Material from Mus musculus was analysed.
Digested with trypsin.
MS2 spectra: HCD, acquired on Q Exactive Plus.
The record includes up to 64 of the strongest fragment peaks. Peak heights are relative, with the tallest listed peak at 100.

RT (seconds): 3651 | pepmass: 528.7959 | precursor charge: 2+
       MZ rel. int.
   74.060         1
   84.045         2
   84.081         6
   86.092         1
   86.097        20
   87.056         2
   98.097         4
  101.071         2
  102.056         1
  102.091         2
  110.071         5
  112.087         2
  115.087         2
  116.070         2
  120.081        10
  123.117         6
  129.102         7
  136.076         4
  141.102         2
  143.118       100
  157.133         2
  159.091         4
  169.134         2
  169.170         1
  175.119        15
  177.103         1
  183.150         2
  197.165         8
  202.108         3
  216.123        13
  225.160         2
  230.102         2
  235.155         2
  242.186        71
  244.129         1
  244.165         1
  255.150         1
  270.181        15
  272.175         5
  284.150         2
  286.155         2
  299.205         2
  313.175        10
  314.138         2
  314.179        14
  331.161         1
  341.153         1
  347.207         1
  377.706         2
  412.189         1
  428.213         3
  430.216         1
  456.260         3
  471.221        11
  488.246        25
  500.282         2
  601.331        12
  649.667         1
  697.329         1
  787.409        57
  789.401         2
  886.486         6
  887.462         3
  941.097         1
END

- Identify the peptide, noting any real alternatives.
  (cam)-LVWIPSER
Certainty: very likely

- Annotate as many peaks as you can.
  84.045 (Imm-E-18), 86.097 (Imm-L/I), 102.056 (Imm-E), 112.087 (Imm-R-17), 143.118 (a1), 159.091 (Imm-W), 175.119 (y1), 242.186 (a2), 270.181 (b2), 286.155 (VW internal), 456.260 (b3), 471.221 (y4-17), 488.246 (y4), 601.331 (y5), 787.409 (y6), 886.486 (y7)